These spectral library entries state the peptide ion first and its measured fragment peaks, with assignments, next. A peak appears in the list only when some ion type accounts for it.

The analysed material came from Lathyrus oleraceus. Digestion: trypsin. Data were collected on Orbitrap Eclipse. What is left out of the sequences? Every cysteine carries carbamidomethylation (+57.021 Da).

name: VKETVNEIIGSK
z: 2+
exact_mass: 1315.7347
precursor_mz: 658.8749
mz: [129.101, 130.086, 147.112, 201.123, 211.144, 228.171, 234.145, 240.134, 244.093, 258.145, 291.166, 339.203, 343.162, 357.175, 357.214, 404.251, 440.251, 444.210, 456.246, 458.260, 517.335, 600.333, 600.828, 609.341, 646.378, 649.870, 650.359, 760.421, 800.416, 859.485, 913.500, 942.519, 960.536, 1026.583, 1071.559, 1089.579, 1217.665]
int: [1000, 41, 61, 29, 28, 196, 50, 52, 34, 30, 188, 36, 24, 27, 125, 218, 16, 46, 17, 41, 87, 70, 57, 516, 60, 83, 16, 238, 27, 172, 35, 21, 425, 21, 164, 760, 20]
ann: ["y1-18", "y1-17", "y1", "int(TV)", "b2-17", "b2", "y2", "int(KE-18)", "int(NE)", "int(KE)", "y3", "b3-18", "int(VNE)", "int(NEI)", "b3", "y4", "b4-18", "int(ETVN)", "int(VNEI)", "b4", "y5", "y11-18^2", "y11-17^2", "y11^2", "y6", "precursor-18^2", "precursor-17^2", "y7", "b7", "y8", "b8", "y9-18", "y9", "b9", "y10-18", "y10", "y11"]
How sure: 99%